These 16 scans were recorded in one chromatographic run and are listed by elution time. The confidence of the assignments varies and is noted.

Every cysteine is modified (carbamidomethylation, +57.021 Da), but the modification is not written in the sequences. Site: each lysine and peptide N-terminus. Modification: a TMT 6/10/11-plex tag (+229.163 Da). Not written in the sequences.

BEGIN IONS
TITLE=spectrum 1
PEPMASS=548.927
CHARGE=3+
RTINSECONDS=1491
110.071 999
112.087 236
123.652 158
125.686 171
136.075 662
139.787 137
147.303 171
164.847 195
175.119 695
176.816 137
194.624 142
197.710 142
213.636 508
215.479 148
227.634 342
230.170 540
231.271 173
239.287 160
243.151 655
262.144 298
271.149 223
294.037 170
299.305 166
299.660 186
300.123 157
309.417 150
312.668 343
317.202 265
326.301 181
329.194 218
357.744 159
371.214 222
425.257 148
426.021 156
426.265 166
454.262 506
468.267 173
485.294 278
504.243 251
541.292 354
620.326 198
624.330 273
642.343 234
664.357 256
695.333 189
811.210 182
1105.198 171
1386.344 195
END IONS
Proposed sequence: SHSTYSST(+79.97)PGRR
Probability correct: 0.70
Other contenders: SHSTYS(+79.97)STPGRR (confidence 0.10); SHSTYSS(+79.97)TPGRR (confidence 0.10)
The site of the modification is ambiguous.
Annotated peaks for the first candidate:
175.119,y1
194.624,y3++
485.294,y4
243.151,y4++
317.202,b1
454.262,b2
227.634,b2++
541.292,b3
271.149,b3++
642.343,b4
371.214,y3-NH3
468.267,y4-NH3
262.144,b3-H2O++
624.330,b4-H2O
312.668,b4-H2O++
426.265,a2
110.071,immonium H
112.087,immonium R-NH3
136.075,immonium Y
230.170,whole tag

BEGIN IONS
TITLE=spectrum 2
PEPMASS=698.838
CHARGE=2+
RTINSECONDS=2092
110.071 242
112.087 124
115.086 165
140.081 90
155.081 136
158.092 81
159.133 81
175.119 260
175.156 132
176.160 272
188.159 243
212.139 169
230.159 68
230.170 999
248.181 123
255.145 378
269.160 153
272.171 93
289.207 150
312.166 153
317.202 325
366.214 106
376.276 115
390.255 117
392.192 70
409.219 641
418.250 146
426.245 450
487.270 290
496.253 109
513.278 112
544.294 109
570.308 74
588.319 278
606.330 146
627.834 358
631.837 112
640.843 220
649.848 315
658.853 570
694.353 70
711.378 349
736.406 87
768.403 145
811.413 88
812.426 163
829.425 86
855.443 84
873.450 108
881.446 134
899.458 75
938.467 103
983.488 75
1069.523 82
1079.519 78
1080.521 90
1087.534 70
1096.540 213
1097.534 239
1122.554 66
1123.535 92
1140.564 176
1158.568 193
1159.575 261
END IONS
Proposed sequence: STS(+79.97)TPTSPGPR
Probability correct: 0.90
Monoisotopic mass: 1395.6598 Da
Annotated peaks:
175.119,y1
272.171,y2
426.245,y4
513.278,y5
711.378,y7
812.426,y8
317.202,b1
418.250,b2
158.092,y1-NH3
255.145,y2-NH3
312.166,y3-NH3
409.219,y4-NH3
496.253,y5-NH3
694.353,y7-NH3
881.446,y9-H3PO4
487.270,b3-H3PO4
588.319,b4-H3PO4
873.450,b7-H3PO4
289.207,a1
390.255,a2
649.848,precursor-H3PO4++
112.087,immonium R-NH3
230.170,whole tag

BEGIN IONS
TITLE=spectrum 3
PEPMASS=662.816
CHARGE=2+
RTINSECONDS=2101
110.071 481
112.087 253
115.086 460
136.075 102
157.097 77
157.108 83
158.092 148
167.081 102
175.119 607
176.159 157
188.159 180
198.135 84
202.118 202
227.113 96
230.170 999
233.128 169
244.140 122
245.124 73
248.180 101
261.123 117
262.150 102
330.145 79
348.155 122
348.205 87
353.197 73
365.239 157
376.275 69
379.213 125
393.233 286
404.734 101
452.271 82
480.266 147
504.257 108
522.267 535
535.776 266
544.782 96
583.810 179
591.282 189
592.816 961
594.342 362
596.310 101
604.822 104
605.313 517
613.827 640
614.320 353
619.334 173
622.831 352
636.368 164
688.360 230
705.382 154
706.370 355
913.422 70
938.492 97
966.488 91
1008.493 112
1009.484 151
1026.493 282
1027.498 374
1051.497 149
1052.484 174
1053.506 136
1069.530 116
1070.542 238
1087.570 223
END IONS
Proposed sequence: YSRS(+79.97)PYSR
Probability correct: 0.99
Monoisotopic mass: 1323.6176 Da
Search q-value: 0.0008
Annotated peaks:
175.119,y1
262.150,y2
522.267,y4
393.233,b1
480.266,b2
636.368,b3
157.108,y1-H2O
158.092,y1-NH3
244.140,y2-H2O
245.124,y2-NH3
504.257,y4-H2O
591.282,y5-H3PO4
619.334,b3-NH3
705.382,b4-H3PO4
353.197,b4-H3PO4++
365.239,a1
452.271,a2
613.827,precursor-H3PO4++
330.145,int(PYS-H2O)
348.155,int(PYS)
112.087,immonium R-NH3
136.075,immonium Y
230.170,whole tag

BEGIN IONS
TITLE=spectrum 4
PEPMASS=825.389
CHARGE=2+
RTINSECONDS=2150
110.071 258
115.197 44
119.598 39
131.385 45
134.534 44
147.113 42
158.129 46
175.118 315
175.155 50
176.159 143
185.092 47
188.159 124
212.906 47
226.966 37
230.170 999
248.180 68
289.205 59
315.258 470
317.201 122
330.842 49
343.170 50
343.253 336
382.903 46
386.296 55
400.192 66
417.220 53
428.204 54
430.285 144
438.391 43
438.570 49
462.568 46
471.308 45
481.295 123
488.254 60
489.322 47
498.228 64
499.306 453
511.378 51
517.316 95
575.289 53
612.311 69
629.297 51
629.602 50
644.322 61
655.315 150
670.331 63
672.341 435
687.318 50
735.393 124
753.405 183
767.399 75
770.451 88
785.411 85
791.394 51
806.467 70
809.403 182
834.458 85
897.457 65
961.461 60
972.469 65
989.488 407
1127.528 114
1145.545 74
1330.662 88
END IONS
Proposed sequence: ISS(+79.97)PM(+15.99)HPSAGGQR
Probability correct: 0.99
Monoisotopic mass: 1648.7595 Da
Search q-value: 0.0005
Annotated peaks:
175.118,y1
417.220,y4
488.254,y5
575.289,y6
672.341,y7
809.403,y8
343.253,b1
430.285,b2
343.170,y3-NH3
400.192,y4-NH3
655.315,y7-NH3
791.394,y8-H2O
989.488,y10-CH4SO
499.306,b3-H3PO4
315.258,a1
498.228,int(PSAGGQ)
110.071,immonium H
230.170,whole tag

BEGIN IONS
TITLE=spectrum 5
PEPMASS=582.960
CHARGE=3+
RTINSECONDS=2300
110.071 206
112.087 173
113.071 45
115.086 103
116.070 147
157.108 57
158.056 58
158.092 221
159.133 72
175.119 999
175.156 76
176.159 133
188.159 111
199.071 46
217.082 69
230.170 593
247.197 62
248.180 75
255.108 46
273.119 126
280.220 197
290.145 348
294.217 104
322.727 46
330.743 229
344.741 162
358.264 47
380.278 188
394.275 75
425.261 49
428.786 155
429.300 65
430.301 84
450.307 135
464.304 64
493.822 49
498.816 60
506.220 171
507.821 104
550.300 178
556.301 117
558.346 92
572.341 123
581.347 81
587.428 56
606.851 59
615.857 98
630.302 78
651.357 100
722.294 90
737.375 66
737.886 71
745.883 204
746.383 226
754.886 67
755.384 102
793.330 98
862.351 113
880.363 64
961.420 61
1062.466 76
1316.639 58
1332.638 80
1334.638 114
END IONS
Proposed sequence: KTVS(+79.97)ASESEDR
Probability correct: 0.99
Monoisotopic mass: 1745.8603 Da
Annotated peaks:
175.119,y1
290.145,y2
506.220,y4
722.294,y6
793.330,y7
587.428,b1
294.217,b1++
344.741,b2++
394.275,b3++
157.108,y1-H2O
158.092,y1-NH3
273.119,y2-NH3
862.351,y8-H3PO4
961.420,y9-H3PO4
1062.466,y10-H3PO4
428.786,b4-H3PO4++
464.304,b5-H3PO4++
507.821,b6-H3PO4++
572.341,b7-H3PO4++
615.857,b8-H3PO4++
737.886,b10-H3PO4++
550.300,precursor-H3PO4+++
199.071,int(SE-H2O)
217.082,int(SE)
112.087,immonium R-NH3
230.170,whole tag

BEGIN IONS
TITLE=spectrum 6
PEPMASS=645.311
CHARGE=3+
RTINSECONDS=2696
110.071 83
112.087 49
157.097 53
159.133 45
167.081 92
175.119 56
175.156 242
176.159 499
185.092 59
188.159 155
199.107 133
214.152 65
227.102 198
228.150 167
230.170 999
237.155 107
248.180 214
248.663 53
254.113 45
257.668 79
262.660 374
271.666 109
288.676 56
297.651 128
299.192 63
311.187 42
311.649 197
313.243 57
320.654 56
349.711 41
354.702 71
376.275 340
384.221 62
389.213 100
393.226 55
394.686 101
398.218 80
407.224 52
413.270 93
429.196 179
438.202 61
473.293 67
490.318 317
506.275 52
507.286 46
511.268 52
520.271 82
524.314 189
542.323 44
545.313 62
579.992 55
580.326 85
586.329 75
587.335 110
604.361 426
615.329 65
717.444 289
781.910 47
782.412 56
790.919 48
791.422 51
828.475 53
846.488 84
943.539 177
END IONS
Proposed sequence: S(+79.97)RSPSS(+79.97)PELNNK
Probability correct: 0.60
Other contenders: S(+79.97)RSPS(+79.97)SPELNNK (confidence 0.20); SRS(+79.97)PSS(+79.97)PELNNK (confidence 0.15)
The site of the modification is ambiguous.
Annotated peaks for the first candidate:
376.275,y1
490.318,y2
604.361,y3
717.444,y4
846.488,y5
943.539,y6
320.654,b3++
473.293,y2-NH3
587.335,y3-NH3
828.475,y5-H2O
228.150,b2-H3PO4++
542.323,b3-H3PO4
271.666,b3-H3PO4++
311.649,b3-H2O++
112.087,immonium R-NH3
230.170,whole tag

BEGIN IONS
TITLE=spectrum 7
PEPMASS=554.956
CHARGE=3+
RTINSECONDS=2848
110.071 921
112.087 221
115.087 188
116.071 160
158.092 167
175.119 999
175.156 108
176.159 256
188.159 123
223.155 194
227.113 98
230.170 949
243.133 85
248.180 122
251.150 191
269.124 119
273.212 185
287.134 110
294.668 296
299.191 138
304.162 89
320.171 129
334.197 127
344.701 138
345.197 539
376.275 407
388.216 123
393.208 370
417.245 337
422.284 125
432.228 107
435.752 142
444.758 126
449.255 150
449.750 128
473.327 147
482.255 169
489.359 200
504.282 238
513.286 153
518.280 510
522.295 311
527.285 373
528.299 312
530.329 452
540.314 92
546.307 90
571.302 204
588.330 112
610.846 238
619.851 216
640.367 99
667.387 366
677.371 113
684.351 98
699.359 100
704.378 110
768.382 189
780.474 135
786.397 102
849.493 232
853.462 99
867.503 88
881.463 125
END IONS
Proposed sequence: DSRQS(+79.97)IHILER
Probability correct: 0.99
Monoisotopic mass: 1661.8453 Da
Annotated peaks:
175.119,y1
304.162,y2
417.245,y3
530.329,y4
667.387,y5
334.197,y5++
780.474,y6
345.197,b1
432.228,b2
588.330,b3
294.668,b3++
158.092,y1-NH3
287.134,y2-NH3
849.493,y7-H3PO4
610.846,y10-H3PO4++
571.302,b3-NH3
699.359,b4-NH3
393.208,b5-H3PO4++
449.750,b6-H3PO4++
518.280,b7-H3PO4++
522.295,precursor-H3PO4+++
223.155,int(IH-CO)
243.133,int(LE)
251.150,int(IH)
110.071,immonium H
112.087,immonium R-NH3
230.170,whole tag

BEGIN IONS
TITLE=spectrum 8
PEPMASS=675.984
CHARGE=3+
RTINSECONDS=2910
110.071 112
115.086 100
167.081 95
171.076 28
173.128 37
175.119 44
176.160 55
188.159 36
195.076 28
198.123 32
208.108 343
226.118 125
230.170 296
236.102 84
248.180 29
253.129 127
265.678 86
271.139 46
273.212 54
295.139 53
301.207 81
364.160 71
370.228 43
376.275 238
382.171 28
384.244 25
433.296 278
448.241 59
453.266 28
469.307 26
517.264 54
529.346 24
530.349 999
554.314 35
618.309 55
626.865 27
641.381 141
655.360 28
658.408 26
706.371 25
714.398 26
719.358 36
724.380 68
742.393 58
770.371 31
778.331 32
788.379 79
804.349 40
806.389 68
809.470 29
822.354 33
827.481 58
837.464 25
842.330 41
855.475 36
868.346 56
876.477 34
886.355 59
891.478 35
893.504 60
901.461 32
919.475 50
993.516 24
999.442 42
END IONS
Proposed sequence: AM(+15.99)S(+79.97)TTSISS(+79.97)PQPGK
Probability correct: 0.55
Other contenders: AM(+15.99)S(+79.97)TTSIS(+79.97)SPQPGK (confidence 0.15); AM(+15.99)ST(+79.97)TSISS(+79.97)PQPGK (confidence 0.15)
The site of the modification is ambiguous.
Annotated peaks for the first candidate:
376.275,y1
433.296,y2
530.349,y3
265.678,y3++
658.408,y4
301.207,b1
448.241,b2
641.381,y4-NH3
384.244,b2-CH4SO
517.264,b3-H3PO4
618.309,b4-H3PO4
719.358,b5-H3PO4
806.389,b6-H3PO4
886.355,b6-H2O
919.475,b7-H3PO4
999.442,b7-H2O
273.212,a1
198.123,int(PQ-CO)
226.118,int(PQ)
230.170,whole tag

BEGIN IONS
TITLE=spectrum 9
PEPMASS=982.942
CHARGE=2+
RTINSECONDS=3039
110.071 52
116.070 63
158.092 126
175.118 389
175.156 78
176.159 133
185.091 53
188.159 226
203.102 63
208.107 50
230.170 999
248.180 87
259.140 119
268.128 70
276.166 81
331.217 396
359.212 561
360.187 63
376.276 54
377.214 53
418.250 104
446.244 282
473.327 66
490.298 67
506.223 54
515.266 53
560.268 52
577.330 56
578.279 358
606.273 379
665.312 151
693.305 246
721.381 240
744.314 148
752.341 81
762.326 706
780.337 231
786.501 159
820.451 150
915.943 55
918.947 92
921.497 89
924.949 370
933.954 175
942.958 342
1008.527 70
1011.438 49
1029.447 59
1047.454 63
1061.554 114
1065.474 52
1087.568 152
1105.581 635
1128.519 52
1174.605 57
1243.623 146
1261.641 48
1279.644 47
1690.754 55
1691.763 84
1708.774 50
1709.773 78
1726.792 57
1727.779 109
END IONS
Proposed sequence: ESCSS(+79.97)PSTVGSSLTTR
Probability correct: 0.95
Monoisotopic mass: 1963.8761 Da
Annotated peaks:
175.118,y1
276.166,y2
377.214,y3
490.298,y4
577.330,y5
721.381,y7
820.451,y8
921.497,y9
1008.527,y10
1105.581,y11
359.212,b1
446.244,b2
606.273,b3
693.305,b4
158.092,y1-NH3
259.140,y2-NH3
360.187,y3-NH3
1087.568,y11-H2O
1174.605,y12-H3PO4
1261.641,y13-H3PO4
762.326,b5-H3PO4
1047.454,b8-H3PO4
331.217,a1
418.250,a2
578.279,a3
665.312,a4
933.954,precursor-H3PO4++
185.091,int(PS)
203.102,int(TT)
230.170,whole tag

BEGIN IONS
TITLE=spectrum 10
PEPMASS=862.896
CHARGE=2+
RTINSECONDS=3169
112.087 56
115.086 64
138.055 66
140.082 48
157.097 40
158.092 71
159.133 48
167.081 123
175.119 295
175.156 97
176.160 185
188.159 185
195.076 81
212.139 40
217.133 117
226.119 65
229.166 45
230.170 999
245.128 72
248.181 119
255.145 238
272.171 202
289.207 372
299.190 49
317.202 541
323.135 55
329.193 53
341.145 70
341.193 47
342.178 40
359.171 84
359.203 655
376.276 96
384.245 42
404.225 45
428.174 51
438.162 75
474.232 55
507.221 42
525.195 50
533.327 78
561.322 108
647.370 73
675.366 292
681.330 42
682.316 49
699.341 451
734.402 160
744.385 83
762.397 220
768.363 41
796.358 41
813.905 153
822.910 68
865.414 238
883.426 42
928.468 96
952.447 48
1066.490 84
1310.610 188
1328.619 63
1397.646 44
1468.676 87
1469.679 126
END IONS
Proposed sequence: SPFNSPS(+79.97)PQDSPR
Probability correct: 0.98
Monoisotopic mass: 1723.7770 Da
Annotated peaks:
175.119,y1
272.171,y2
359.203,y3
474.232,y4
699.341,y6
317.202,b1
561.322,b3
675.366,b4
762.397,b5
158.092,y1-NH3
255.145,y2-NH3
341.193,y3-H2O
342.178,y3-NH3
681.330,y6-H2O
682.316,y6-NH3
768.363,y7-H3PO4
865.414,y8-H3PO4
952.447,y9-H3PO4
1066.490,y10-H3PO4
1310.610,y12-H3PO4
744.385,b5-H2O
928.468,b7-H3PO4
289.207,a1
533.327,a3
647.370,a4
734.402,a5
813.905,precursor-H3PO4++
217.133,int(PF-CO)
226.119,int(PQ)
245.128,int(PF)
341.145,int(PQD)
359.171,int(PFN)
428.174,int(PQDS)
112.087,immonium R-NH3
230.170,whole tag

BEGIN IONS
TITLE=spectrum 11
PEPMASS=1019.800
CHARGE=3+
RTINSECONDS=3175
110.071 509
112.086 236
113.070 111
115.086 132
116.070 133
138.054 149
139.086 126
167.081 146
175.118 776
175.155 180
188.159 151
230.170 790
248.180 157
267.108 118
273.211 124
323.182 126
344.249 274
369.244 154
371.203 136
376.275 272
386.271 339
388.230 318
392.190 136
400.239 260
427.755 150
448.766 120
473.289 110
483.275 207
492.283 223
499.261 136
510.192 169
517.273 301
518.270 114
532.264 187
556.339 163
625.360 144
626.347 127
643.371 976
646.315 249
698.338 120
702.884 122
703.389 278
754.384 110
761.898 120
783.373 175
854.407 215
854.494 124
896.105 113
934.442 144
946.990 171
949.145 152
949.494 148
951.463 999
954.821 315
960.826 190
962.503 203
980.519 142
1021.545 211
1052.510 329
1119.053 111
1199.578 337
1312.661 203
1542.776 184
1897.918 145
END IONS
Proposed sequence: RTSS(+79.97)PRS(+79.97)PPSSSEIFTPAHEENVR
Probability correct: 0.50
Other contenders: RTSS(+79.97)PRSPPSSS(+79.97)EIFTPAHEENVR (confidence 0.10); RTS(+79.97)SPRS(+79.97)PPSSSEIFTPAHEENVR (confidence 0.05); RTSS(+79.97)PRSPPSS(+79.97)SEIFTPAHEENVR (confidence 0.05)
The site of the modification is ambiguous.
Annotated peaks for the first candidate:
175.118,y1
388.230,y3
517.273,y4
646.315,y5
783.373,y6
392.190,y6++
854.407,y7
951.463,y8
1052.510,y9
1199.578,y10
1312.661,y11
386.271,b1
371.203,y3-NH3
499.261,y4-H2O
934.442,y8-NH3
556.339,b3-H2O
643.371,b4-H3PO4
448.766,b6-H3PO4++
532.264,b7-H3PO4++
267.108,int(HE)
510.192,int(HEEN)
110.071,immonium H
112.086,immonium R-NH3
230.170,whole tag

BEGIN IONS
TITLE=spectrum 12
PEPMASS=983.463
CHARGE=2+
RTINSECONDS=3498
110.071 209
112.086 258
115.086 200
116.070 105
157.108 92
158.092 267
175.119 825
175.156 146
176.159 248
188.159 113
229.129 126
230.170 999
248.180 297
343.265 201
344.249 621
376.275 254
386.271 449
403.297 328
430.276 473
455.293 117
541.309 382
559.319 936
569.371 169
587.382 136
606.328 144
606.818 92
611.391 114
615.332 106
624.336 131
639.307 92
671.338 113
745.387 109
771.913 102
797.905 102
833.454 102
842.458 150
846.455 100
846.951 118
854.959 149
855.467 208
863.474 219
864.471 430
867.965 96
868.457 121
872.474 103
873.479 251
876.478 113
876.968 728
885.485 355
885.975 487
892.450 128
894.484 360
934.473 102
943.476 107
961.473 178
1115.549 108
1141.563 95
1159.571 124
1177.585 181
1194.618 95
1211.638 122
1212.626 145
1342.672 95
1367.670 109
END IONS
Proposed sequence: RS(+79.97)RPTS(+79.97)FADELAAR
Probability correct: 0.90
Other contenders: RS(+79.97)RPT(+79.97)SFADELAAR (confidence 0.05)
The site of the modification is ambiguous.
Monoisotopic mass: 1964.9073 Da
Annotated peaks for the first candidate:
175.119,y1
430.276,y4
559.319,y5
745.387,y7
892.450,y8
386.271,b1
157.108,y1-H2O
158.092,y1-NH3
229.129,y2-NH3
541.309,y5-H2O
961.473,y9-H3PO4
1159.571,y11-H3PO4
455.293,b2-H3PO4
611.391,b3-H3PO4
934.473,precursor-H3PO4++
112.086,immonium R-NH3
230.170,whole tag

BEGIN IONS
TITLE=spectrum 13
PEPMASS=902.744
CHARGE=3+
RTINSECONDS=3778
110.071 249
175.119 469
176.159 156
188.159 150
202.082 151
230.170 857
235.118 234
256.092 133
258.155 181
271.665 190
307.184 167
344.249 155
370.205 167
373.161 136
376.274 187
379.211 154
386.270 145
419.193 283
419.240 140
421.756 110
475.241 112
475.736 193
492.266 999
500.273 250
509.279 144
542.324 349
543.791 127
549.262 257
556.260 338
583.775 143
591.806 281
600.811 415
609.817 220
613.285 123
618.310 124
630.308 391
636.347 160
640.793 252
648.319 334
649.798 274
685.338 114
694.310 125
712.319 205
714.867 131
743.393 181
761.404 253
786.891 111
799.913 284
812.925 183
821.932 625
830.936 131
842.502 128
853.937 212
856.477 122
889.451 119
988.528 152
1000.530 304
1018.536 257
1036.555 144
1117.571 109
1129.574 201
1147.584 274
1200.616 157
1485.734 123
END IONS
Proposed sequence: RSS(+79.97)AGSLESNVEGSIISS(+79.97)PHM(+15.99)R
Probability correct: 0.55
Other contenders: RSS(+79.97)AGSLESNVEGSIIS(+79.97)SPHM(+15.99)R (confidence 0.15); RS(+79.97)SAGSLESNVEGSIISS(+79.97)PHM(+15.99)R (confidence 0.15); RSSAGS(+79.97)LESNVEGSIISS(+79.97)PHM(+15.99)R (confidence 0.05)
The site of the modification is ambiguous.
Annotated peaks for the first candidate:
175.119,y1
556.260,y4
386.270,b1
549.262,b8++
649.798,b10++
258.155,y2-CH4SO
492.266,y4-CH4SO
712.319,y6-H3PO4
542.324,b3-H3PO4
271.665,b3-H3PO4++
694.310,b4-NH3
307.184,b4-H3PO4++
379.211,b6-H3PO4++
419.193,b6-H2O++
475.736,b7-H2O++
500.273,b8-H3PO4++
543.791,b9-H3PO4++
583.775,b9-H2O++
1200.616,b10-H3PO4
600.811,b10-H3PO4++
640.793,b10-H2O++
714.867,b12-H3PO4++
1485.734,b13-H3PO4
786.891,b14-H3PO4++
110.071,immonium H
230.170,whole tag

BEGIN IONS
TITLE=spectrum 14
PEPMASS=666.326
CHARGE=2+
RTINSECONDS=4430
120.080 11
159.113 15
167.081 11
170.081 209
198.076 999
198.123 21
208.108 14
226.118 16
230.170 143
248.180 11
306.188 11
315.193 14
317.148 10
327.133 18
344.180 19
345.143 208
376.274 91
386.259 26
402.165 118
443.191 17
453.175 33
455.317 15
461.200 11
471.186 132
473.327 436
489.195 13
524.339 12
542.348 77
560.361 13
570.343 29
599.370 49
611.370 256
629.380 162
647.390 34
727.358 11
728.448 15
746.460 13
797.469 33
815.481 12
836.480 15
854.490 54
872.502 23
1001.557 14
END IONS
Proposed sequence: T(+79.97)PPSS(+79.97)PK
Probability correct: 0.60
Other contenders: T(+79.97)PPS(+79.97)SPK (confidence 0.35)
The site of the modification is ambiguous.
Annotated peaks for the first candidate:
376.274,y1
473.327,y2
727.358,y4
455.317,y2-H2O
542.348,y3-H3PO4
629.380,y4-H3PO4
315.193,y4-H3PO4++
230.170,whole tag

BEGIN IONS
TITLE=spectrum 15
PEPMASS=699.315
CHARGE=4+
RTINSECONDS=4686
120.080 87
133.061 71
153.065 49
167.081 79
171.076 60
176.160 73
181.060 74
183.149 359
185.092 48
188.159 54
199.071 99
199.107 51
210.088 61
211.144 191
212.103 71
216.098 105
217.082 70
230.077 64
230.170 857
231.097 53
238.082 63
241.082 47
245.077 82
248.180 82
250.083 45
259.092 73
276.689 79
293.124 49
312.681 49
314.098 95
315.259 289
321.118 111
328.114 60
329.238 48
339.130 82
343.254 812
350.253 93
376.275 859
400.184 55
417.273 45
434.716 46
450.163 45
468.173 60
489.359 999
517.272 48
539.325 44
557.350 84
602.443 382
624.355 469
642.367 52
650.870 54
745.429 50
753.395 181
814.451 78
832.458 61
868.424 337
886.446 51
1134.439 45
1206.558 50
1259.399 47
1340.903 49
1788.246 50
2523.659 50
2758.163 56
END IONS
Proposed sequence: LPS(+79.97)DEDES(+79.97)GTEESDNTPLLK
Probability correct: 0.40
Other contenders: LPS(+79.97)DEDESGT(+79.97)EESDNTPLLK (confidence 0.20); LPS(+79.97)DEDESGTEES(+79.97)DNTPLLK (confidence 0.15); LPS(+79.97)DEDESGTEESDNT(+79.97)PLLK (confidence 0.15)
The site of the modification is ambiguous.
Annotated peaks for the first candidate:
376.275,y1
489.359,y2
602.443,y3
350.253,y4++
343.254,b1
624.355,b4-H3PO4
753.395,b5-H3PO4
868.424,b6-H3PO4
315.259,a1
183.149,int(PL-CO)
199.071,int(ES-H2O)
199.107,int(TP)
211.144,int(PL)
216.098,int(NT)
217.082,int(ES)
230.077,int(DN)
231.097,int(TE)
241.082,int(EE-H2O)
245.077,int(DE)
259.092,int(EE)
230.170,whole tag

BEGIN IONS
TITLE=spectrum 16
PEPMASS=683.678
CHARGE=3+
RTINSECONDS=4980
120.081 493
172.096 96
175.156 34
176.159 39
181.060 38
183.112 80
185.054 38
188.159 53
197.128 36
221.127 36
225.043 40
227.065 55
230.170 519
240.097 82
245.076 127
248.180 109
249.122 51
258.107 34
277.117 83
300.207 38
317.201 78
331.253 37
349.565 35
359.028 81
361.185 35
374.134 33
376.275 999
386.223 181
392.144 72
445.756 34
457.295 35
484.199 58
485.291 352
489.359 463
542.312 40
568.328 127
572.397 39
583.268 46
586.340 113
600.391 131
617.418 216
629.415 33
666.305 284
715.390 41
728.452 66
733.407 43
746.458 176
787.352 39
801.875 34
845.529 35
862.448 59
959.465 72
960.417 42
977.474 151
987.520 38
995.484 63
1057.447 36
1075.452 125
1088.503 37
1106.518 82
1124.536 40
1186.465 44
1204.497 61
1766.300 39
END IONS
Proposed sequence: SS(+79.97)VTFEDEVEQIK
Probability correct: 0.98
Monoisotopic mass: 2048.0121 Da
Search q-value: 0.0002
Annotated peaks:
376.275,y1
489.359,y2
617.418,y3
746.458,y4
845.529,y5
317.201,b1
484.199,b2
583.268,b3
960.417,b6
1075.452,b7
1204.497,b8
600.391,y3-NH3
728.452,y4-H2O
386.223,b2-H3PO4
485.291,b3-H3PO4
586.340,b4-H3PO4
666.305,b4-H2O
733.407,b5-H3PO4
862.448,b6-H3PO4
977.474,b7-H3PO4
1057.447,b7-H2O
1106.518,b8-H3PO4
221.127,int(TF-CO)
227.065,int(ED-H2O)
240.097,int(EQ-H2O)
245.076,int(ED)
249.122,int(TF)
258.107,int(EQ)
277.117,int(FE)
374.134,int(FED-H2O)
392.144,int(FED)
120.081,immonium F
230.170,whole tag

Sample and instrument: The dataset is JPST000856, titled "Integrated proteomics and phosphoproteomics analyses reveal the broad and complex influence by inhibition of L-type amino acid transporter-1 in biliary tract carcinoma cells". The sample analysed here came from Homo sapiens. The protease used was trypsin. For these measurements the instrument was Q Exactive.